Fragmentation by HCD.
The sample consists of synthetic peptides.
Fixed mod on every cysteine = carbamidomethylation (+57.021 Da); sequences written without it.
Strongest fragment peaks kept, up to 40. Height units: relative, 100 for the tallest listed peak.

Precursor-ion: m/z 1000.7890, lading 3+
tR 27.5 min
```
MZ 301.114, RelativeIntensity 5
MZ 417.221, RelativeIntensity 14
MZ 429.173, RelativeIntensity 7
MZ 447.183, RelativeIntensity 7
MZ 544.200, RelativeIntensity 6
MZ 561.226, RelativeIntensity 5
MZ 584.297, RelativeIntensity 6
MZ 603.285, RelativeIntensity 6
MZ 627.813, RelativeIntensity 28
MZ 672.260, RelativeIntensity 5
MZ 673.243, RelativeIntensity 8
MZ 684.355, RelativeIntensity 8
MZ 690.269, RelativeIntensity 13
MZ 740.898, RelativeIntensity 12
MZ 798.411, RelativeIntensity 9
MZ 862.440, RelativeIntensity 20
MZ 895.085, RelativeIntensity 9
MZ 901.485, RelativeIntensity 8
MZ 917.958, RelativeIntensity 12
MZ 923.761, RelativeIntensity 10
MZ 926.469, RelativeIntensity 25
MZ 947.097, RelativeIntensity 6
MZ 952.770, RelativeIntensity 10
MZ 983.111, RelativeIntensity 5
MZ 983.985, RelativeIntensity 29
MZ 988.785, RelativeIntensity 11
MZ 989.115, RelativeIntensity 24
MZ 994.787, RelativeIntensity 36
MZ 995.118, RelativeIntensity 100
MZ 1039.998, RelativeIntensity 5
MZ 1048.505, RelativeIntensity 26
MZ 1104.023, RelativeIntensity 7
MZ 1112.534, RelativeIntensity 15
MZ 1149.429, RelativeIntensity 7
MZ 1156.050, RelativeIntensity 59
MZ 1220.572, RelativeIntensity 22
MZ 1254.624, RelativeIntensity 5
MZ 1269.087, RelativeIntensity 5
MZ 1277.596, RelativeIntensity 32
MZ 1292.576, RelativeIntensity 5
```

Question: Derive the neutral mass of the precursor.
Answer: 2999.345 Da, which is the difference m/z − 1.00728 multiplied by 3.

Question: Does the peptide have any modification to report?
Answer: Negative.

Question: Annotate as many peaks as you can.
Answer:
- 301.114: b4-H2O
- 417.221: y3
- 429.173: b5-H2O
- 447.183: b5
- 544.200: b6-NH3
- 561.226: b6
- 584.297: y10^2
- 603.285: y5
- 627.813: y11^2
- 672.260: b7-H2O
- 673.243: b7-NH3
- 684.355: y12^2
- 690.269: b7
- 740.898: y13^2
- 798.411: y14^2
- 862.440: y16^2
- 901.485: y8
- 917.958: y17-NH3^2
- 923.761: y25^3
- 926.469: y17^2
- 952.770: y26^3
- 983.985: y18^2
- 994.787: precursor-H2O^3
- 995.118: precursor-NH3^3
- 1039.998: y19-NH3^2
- 1048.505: y19^2
- 1104.023: y20-NH3^2
- 1112.534: y20^2
- 1149.429: b11
- 1156.050: y21^2
- 1220.572: y22^2
- 1254.624: y11
- 1269.087: y23-NH3^2
- 1277.596: y23^2
- 1292.576: b25^2

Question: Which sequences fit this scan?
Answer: SGSSQNESQEDQGADLISHEGLKADNQR
Conf.: 99%